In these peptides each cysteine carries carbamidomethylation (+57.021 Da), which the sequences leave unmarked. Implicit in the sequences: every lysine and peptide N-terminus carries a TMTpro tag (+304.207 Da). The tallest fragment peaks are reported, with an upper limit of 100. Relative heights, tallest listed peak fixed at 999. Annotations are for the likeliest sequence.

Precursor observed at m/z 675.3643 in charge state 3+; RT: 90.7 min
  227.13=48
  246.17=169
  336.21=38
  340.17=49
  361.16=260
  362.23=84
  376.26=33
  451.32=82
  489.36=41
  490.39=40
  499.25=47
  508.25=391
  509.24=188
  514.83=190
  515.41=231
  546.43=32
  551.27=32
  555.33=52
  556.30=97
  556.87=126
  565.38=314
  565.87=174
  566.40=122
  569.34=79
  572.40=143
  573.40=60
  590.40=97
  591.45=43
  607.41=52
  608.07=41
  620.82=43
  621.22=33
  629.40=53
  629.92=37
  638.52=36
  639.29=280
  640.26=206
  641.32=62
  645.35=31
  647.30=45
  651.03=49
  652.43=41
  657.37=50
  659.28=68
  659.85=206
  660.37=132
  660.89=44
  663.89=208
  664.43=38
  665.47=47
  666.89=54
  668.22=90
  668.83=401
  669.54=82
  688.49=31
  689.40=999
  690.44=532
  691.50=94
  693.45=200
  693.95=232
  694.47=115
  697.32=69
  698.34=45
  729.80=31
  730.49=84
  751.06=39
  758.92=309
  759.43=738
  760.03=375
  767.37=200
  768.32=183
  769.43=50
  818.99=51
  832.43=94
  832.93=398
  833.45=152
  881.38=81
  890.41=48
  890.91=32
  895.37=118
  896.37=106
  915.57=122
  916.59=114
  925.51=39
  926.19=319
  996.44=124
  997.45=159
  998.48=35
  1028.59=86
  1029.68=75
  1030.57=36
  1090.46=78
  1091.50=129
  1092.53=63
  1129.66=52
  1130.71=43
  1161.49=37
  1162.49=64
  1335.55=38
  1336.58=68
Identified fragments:
| m/z | ion |
|---|---|
| 246.17 | y2 +AR |
| 361.16 | y3 +D |
| 508.25 | y4 +F |
| 639.29 | y5 +M |
| 767.37 | y6 +Q |
| 895.37 | y7 +Q |
| 996.44 | y8 +T |
| 555.33 | y9++ +L |
| 1335.55 | y11 +PE |
| 668.22 | y11++ |
| 376.26 | b1 +A |
| 489.36 | b2 +L |
| 590.40 | b3 +T |
| 689.40 | b4 +V |
| 915.57 | b6 +PE |
| 1028.59 | b7 +L |
| 514.83 | b7++ |
| 1129.66 | b8 +T |
| 565.38 | b8++ |
| 629.40 | b9++ +Q |
| 693.45 | b10++ +Q |
| 758.92 | b11++ +M |
| 832.93 | b12++ +F |
| 925.51 | b14++ +DA |
| 1091.50 | y9-H2O |
| 572.40 | b3-H2O |
| 556.30 | b8-H2O++ |
| 669.54 | p-H2O+++ |
| 362.23 | y3 isotope |
| 573.40 | b3-H2O isotope |
| 591.45 | b3 isotope |
| 690.44 | b4 isotope |
| 1130.71 | b8 isotope |
Rank 1: ALTVPELTQQMFDAR 99%
Molecular formula: C83[13C]7H147N21[15N]2O27S; Calculated monoisotopic mass: 2023.0733 Da; Bond coverage: 13 of 14; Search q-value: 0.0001; From protein: Tubulin beta-6 chain (TUBB6, Q9BUF5); Observed mass: 2023.071 Da

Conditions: Source organism: Homo sapiens. Conditions of this sample: material: cultured cells; mixed conditions: mesothelioma patient-derived cell lines 7T, 8T, 13T and healthy primary control cells. Protease: trypsin. Instrument = Orbitrap Fusion Lumos; fragmentation = CID. Expect fragment mass errors of up to 0.5 m/z.